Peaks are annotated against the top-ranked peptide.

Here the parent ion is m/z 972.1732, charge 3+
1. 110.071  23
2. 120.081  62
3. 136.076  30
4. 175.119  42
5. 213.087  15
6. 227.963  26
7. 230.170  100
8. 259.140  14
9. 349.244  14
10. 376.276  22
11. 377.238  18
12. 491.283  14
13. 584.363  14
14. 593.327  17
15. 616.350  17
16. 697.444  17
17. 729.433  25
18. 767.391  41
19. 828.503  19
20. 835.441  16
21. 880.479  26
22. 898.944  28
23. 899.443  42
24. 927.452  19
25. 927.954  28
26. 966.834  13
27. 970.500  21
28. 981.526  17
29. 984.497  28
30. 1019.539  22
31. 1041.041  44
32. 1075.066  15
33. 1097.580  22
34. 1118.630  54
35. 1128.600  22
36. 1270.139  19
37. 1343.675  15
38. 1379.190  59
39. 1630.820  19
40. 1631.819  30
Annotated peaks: 175.119 (y1 +R); 835.441 (y7); 1118.630 (y10 +GLL); 1630.820 (y15); 377.238 (b1 +[TMT6plex]-F); 491.283 (b2 +N); 767.391 (b4 +FE); 880.479 (b5 +L); 981.526 (b6 +T); 1128.600 (b7 +F); 898.944 (b13²⁺); 927.452 (b14²⁺ +G); 259.140 (y2-NH3); 349.244 (a1); 120.081 (imm. F); 230.170 (cleaved tag); 899.443 (b13²⁺ M+1); 927.954 (b14²⁺ M+1); 1631.819 (y15 M+1)
Best hit: [TMT6plex]-FNFELTFRPENGDGLLLFNGQTR
Reliability: 0.99
PTMs: a TMT 6/10/11-plex tag on the N-terminus
Precursor error: +0.0 ppm
Explained intensity: 56%
Bonds covered: 11 of 22
Measured neutral mass: 2913.498 Da
Order not fixed by the main ion series: F3-E4, P9-D13, L17-T22

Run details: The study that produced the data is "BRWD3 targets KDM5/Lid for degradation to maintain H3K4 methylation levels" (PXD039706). The origin of the sample is Drosophila melanogaster. The proteins underwent trypsin digestion. Instrument = Orbitrap Fusion; fragmentation = HCD.